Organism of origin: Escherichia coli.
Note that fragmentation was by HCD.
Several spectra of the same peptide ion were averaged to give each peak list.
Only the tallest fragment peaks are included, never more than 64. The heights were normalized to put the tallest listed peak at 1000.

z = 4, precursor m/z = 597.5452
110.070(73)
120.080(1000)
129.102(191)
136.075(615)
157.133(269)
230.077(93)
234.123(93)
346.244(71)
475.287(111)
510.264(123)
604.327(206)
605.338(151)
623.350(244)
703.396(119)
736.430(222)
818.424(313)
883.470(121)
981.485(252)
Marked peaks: 346.244: y3 | 475.287: y4 | 604.327: y5 | 703.396: y6 | 818.424: y7 | 981.485: y8 | 510.264: b5 | 623.350: b6 | 736.430: b7 | 883.470: b8 | 129.102: y1-H2O | 605.338: b6-H2O | 157.133: a2 | 230.077: internal DN | 110.070: H immonium | 120.080: F immonium | 136.075: Y immonium
Assignment: ALSHTLLM(ox)FDNFYDVEEKAK (99%)
Modified residues: oxidation on M8; Elemental formula: C108H163N25O34S; Protein match: Aconitate hydratase B (acnB, P36683); Protein positions: 118-137; Taxon: Escherichia coli